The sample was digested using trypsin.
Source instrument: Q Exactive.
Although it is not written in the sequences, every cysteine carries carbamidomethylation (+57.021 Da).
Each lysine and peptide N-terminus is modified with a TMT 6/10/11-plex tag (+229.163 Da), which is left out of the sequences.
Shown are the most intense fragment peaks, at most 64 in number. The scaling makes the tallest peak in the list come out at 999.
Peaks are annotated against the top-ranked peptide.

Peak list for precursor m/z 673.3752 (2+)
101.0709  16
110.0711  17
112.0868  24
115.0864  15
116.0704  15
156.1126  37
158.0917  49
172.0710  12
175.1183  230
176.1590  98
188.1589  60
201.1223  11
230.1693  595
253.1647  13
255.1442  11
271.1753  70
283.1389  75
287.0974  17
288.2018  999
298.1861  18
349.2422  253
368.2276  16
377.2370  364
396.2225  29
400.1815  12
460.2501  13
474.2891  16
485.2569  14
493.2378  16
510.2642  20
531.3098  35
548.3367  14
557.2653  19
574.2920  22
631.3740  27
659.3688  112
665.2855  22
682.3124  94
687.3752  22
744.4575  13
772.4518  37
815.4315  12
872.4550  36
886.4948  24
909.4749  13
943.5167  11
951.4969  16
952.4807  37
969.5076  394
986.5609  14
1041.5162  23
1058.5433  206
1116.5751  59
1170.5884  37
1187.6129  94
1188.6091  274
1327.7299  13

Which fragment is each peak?
m/z 175.12: y1 +R
m/z 288.20: y2 +L
m/z 460.25: y4 +GD
m/z 574.29: y5 +N
m/z 687.38: y6 +L
m/z 815.43: y7 +Q
m/z 872.46: y8 +G
m/z 969.51: y9 +P
m/z 485.26: y9++
m/z 377.24: b1 +F
m/z 474.29: b2 +P
m/z 531.31: b3 +G
m/z 659.37: b4 +Q
m/z 772.45: b5 +L
m/z 886.49: b6 +N
m/z 943.52: b7 +G
m/z 1058.54: b8 +D
m/z 158.09: y1-NH3
m/z 271.18: y2-NH3
m/z 557.27: y5-NH3
m/z 951.50: y9-H2O
m/z 952.48: y9-NH3
m/z 1041.52: b8-NH3
m/z 349.24: a1
m/z 631.37: a4
m/z 744.46: a5
m/z 172.07: internal NG
m/z 283.14: internal PGQ
m/z 287.10: internal NGD
m/z 396.22: internal PGQL
m/z 400.18: internal LNGD
m/z 510.26: internal PGQLN
m/z 101.07: Imm-Q
m/z 112.09: Imm-R-NH3
m/z 230.17: whole tag

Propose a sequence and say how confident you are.
* FPGQLNGDLR	high

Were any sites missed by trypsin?
Zero.

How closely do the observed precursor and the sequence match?
The calculated m/z comes out at 673.3749, for an error of +0.4 ppm.

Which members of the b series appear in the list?
b1, b2, b3, b4, b5, b6, b7 and b8.